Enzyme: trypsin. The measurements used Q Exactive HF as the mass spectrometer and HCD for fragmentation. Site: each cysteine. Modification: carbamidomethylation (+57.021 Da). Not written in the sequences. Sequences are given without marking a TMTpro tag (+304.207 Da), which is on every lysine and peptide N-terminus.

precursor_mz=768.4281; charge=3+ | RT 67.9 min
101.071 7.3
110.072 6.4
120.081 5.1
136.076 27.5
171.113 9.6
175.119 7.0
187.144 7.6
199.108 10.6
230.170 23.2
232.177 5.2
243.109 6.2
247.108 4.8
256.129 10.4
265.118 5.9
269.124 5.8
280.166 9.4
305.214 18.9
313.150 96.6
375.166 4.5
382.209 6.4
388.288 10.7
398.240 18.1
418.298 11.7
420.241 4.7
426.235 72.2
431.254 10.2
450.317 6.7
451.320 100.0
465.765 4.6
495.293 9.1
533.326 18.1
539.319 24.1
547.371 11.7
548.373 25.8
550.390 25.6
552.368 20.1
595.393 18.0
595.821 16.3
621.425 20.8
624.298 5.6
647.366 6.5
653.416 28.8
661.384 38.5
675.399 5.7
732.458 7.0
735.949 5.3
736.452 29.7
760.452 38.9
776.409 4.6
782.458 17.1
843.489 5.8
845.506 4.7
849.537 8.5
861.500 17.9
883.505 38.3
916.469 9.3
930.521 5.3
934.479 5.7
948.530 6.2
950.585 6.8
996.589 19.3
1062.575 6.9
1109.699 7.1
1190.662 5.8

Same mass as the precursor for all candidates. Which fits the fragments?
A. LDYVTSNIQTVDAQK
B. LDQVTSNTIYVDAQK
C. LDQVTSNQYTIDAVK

C, namely LDQVTSNQYTIDAVK. Matched fragment ions of the b and y series: 3 for A, 8 for B and 13 for C.

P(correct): 0.99
What each peak is: imm Q at 101.071; imm Y at 136.076; cleaved tag at 305.214; b1 at 418.298; y1 at 451.320; b2 at 533.326; y2 at 550.390; y3 at 621.425; b3 at 661.384; a4 at 732.458; y4 at 736.452; b4 at 760.452; b5-H2O at 843.489; y5 at 849.537; b5 at 861.500; b6-H2O at 930.521; b6 at 948.530; y6 at 950.585; b7 at 1062.575